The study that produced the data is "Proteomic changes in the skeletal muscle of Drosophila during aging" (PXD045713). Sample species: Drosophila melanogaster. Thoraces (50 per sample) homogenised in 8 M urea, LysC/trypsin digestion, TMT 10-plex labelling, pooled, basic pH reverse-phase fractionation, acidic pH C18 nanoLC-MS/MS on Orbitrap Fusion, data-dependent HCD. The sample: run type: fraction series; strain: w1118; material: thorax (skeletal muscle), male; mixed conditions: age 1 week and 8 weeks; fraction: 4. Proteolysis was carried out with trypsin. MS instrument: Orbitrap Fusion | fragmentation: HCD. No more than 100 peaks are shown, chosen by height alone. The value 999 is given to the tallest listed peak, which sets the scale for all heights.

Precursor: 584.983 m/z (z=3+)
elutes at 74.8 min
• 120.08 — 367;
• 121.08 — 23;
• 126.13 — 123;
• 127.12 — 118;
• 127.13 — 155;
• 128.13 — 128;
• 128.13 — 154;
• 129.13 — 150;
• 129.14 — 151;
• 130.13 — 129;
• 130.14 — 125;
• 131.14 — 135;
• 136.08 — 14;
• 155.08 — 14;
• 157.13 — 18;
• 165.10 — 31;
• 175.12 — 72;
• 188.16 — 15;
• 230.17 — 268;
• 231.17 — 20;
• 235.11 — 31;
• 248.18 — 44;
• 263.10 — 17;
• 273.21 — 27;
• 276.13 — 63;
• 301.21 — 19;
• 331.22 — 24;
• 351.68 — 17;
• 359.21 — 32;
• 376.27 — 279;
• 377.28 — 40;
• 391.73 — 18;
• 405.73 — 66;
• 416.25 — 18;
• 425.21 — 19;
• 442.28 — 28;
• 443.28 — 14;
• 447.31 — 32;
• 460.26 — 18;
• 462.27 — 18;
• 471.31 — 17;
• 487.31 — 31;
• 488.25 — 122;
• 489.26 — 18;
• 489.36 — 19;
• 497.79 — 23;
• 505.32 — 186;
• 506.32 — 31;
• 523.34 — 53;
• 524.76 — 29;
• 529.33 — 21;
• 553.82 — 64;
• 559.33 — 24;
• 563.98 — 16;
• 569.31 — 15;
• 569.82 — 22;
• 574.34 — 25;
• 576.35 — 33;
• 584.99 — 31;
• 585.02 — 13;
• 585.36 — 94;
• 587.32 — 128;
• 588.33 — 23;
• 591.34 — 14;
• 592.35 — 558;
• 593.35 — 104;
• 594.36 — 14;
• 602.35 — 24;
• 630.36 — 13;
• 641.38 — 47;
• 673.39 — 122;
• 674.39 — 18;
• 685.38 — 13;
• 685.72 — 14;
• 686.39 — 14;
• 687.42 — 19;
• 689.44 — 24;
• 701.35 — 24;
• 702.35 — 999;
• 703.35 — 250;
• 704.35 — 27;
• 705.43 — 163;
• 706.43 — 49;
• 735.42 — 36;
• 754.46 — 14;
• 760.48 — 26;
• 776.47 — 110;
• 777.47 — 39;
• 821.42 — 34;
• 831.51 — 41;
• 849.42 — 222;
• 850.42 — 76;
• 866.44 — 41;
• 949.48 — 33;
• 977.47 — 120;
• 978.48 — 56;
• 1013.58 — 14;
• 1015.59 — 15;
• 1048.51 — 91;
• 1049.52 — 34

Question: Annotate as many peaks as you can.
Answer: {"376.27": "y1+ +K[TMT6plex]", "505.32": "y2+ +E", "592.35": "y3+ +S", "705.43": "y4+ +L", "776.47": "y5+ +A", "359.21": "b1+ +[TMT6plex]-E", "488.25": "b2+ +E", "587.32": "b3+ +V", "702.35": "b4+ +D", "849.42": "b5+ +F", "977.47": "b6+ +Q", "1048.51": "b7+ +A", "487.31": "y2-H2O+", "574.34": "y3-H2O+", "687.42": "y4-H2O+", "569.31": "b3-H2O+", "331.22": "a1+", "460.26": "a2+", "559.33": "a3+", "821.42": "a5+", "949.48": "a6+", "584.99": "parent+++", "235.11": "internal DF-CO", "263.10": "internal DF", "276.13": "internal FQ", "120.08": "imm. F", "230.17": "cleaved tag", "126.13": "tag reporter", "127.12": "tag reporter", "127.13": "tag reporter", "128.13": "tag reporter", "128.13": "tag reporter", "129.13": "tag reporter", "129.14": "tag reporter", "130.13": "tag reporter", "130.14": "tag reporter", "131.14": "tag reporter", "121.08": "imm. F M+1", "231.17": "cleaved tag M+1", "377.28": "y1+ M+1", "489.26": "b2+ M+1", "506.32": "y2+ M+1", "588.33": "b3+ M+1", "593.35": "y3+ M+1", "594.36": "y3+ M+2", "703.35": "b4+ M+1", "704.35": "b4+ M+2", "706.43": "y4+ M+1", "777.47": "y5+ M+1", "850.42": "b5+ M+1", "978.48": "b6+ M+1", "1049.52": "b7+ M+1"}

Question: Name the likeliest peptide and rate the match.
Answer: [TMT6plex]-EEVDFQALSEK[TMT6plex] 0.99